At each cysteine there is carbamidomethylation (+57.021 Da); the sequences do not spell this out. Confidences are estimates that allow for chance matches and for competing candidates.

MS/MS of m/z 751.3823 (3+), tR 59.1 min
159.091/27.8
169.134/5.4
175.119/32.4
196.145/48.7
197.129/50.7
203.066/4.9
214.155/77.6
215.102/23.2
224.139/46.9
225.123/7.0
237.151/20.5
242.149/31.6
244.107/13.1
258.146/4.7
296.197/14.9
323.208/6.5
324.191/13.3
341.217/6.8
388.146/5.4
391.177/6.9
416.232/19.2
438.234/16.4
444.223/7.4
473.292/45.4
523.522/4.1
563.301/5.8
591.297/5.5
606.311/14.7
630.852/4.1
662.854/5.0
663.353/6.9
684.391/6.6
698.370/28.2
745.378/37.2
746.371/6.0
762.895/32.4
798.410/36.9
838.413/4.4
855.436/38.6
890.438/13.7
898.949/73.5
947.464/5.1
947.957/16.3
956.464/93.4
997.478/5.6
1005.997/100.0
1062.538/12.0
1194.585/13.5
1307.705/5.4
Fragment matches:
mz,ion
175.12,y1
473.29,y4
237.15,y4^2
606.31,y10^2
662.85,y11^2
698.37,y12^2
762.90,y13^2
798.41,y14^2
855.44,y15^2
898.95,y16^2
956.46,y17^2
1006.00,y18^2
1062.54,y19^2
242.15,b2
341.22,b3
1194.59,y10-17
890.44,y16-17^2
947.46,y17-18^2
947.96,y17-17^2
997.48,y18-17^2
224.14,b2-18
225.12,b2-17
323.21,b3-18
324.19,b3-17
438.23,b4-18
214.16,a2
745.38,p-18^3
203.07,int. DS
215.10,int. VD
388.15,int. DSNA
663.35,y11^2+i
Leading candidate: QLVDSNAEALSFFELDAARR, firm, 99%
Mods: none
Chemical formula: C98H154N28O33
Precursor error: +0.8 ppm
Explained intensity: 78%
Bonds covered: 12 of 19
Taxon: Caulobacter vibrioides
Specificity: one end was not made by the enzyme

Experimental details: Sampled organism(s): Caulobacter vibrioides. Recorded for this sample: strain: NA1000 derivative; material: cells; extract: anti-FLAG co-immunoprecipitation after formaldehyde crosslinking. The protein sample was treated with trypsin for digestion. Mass spectrometer Q Exactive Plus, fragmentation HCD.